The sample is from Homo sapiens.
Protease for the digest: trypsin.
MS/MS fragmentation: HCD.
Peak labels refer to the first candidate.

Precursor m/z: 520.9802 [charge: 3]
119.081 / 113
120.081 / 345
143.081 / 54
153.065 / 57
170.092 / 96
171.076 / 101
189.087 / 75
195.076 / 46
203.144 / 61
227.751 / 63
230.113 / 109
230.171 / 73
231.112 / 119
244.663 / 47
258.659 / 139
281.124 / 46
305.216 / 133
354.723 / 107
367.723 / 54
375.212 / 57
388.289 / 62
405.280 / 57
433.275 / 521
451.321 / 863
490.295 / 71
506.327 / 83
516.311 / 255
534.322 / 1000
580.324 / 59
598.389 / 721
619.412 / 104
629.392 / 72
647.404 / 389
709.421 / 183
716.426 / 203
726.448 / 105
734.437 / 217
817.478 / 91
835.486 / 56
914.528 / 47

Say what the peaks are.
534.322 -> b2; 451.321 -> y1; 598.389 -> y2; 433.275 -> b1; 647.404 -> b3; 120.081 -> Imm-F; 516.311 -> b2-H2O; 734.437 -> b4; 716.426 -> b4-H2O; 709.421 -> y3-NH3; 305.216 -> tag ion; 230.113 -> TQ internal; 726.448 -> y3; 619.412 -> a3; 171.076 -> ST-H2O internal; 817.478 -> b5-H2O; 506.327 -> a2; 189.087 -> ST internal; 629.392 -> b3-H2O; 405.280 -> a1; 835.486 -> b5; 914.528 -> y5

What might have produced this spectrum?
[TMTpro]-QTLSTQFK[TMTpro]
Confidence: 0.99

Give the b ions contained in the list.
b1, b2, b3, b4 and b5.

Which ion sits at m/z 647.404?
The peak at m/z 647.404 belongs to b3, i.e. the first 3 residues (QTL), charge 1+.

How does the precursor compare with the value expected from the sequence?
The m/z calculates to 520.9796, so the error is +1.2 ppm.